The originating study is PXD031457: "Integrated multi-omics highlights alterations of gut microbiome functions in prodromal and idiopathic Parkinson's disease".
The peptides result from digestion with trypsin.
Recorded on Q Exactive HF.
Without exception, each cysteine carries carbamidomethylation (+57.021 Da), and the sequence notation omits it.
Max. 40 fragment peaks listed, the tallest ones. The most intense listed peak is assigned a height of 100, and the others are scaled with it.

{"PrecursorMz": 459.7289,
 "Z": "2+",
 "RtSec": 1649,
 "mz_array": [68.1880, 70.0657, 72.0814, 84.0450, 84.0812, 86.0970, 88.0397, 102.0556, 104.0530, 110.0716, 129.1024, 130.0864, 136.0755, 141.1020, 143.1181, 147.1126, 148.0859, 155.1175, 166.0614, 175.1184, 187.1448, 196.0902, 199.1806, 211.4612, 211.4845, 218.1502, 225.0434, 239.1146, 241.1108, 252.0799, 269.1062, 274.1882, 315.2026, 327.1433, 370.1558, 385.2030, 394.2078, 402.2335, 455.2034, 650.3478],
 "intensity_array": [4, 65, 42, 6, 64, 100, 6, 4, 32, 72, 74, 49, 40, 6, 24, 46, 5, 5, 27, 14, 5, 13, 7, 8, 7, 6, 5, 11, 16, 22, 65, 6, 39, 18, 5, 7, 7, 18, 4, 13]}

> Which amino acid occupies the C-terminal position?
It is lysine (K).

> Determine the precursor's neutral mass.
917.443 Da, obtained as 2 × (m/z − 1.00728).

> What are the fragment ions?
147.1126 y1; 218.1502 y2; 315.2026 y3; 402.2335 y4; 650.3478 y6; 394.2078 y7^2; 269.1062 b2; 370.1558 b3; 129.1024 y1-H2O; 130.0864 y1-NH3; 385.2030 y4-NH3; 241.1108 a2; 239.1146 int. HT; 70.0657 P immonium; 84.0812 K-NH3 immonium; 104.0530 M immonium; 110.0716 H immonium

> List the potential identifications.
{"MHTFSPAK": 0.99}

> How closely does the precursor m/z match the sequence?
theoretical_mz=459.7287; error=+0.4 ppm.